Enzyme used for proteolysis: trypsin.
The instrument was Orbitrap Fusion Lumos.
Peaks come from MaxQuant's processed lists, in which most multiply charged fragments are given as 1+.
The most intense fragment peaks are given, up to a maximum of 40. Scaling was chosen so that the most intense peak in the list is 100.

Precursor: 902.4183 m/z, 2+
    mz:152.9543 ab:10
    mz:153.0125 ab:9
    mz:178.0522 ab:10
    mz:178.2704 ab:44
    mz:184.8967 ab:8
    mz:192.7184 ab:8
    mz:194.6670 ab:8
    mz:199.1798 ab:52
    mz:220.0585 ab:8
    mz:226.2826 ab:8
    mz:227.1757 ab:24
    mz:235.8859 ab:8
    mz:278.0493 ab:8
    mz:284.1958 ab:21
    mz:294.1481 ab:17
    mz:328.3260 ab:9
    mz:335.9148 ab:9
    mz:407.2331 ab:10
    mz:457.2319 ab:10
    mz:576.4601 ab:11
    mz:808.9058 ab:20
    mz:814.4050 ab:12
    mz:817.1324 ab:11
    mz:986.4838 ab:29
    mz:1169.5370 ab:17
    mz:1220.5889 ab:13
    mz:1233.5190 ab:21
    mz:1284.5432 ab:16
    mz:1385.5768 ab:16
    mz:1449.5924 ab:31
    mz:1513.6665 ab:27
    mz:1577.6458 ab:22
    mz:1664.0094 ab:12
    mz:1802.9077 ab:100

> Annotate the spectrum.
294.1481,y2 +M[Oxidation]K
407.2331,y3 +L
814.4050,y6 +LM[Oxidation]F
986.4838,y8 +GD
1233.5190,y10 +SC[Carbamidomethyl]
1449.5924,y12 +TD
1577.6458,y14 +GA
227.1757,b2 +II
284.1958,b3 +G
1513.6665,y14-CH4SO
199.1798,a2

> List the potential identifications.
IIGATDSC[Carbamidomethyl]GDLM[Oxidation]FLM[Oxidation]K (firm)

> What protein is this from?
Chromobox protein homolog 5 (Cbx5, Q61686), residues 126 to 141.

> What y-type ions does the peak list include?
y2, y3, y6, y8, y10, y12 and y14.

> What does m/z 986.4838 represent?
m/z 986.4838 is assigned as y8, that is, the last 8 residues (GDLMFLMK), charge 1+.

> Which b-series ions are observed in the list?
b2 and b3.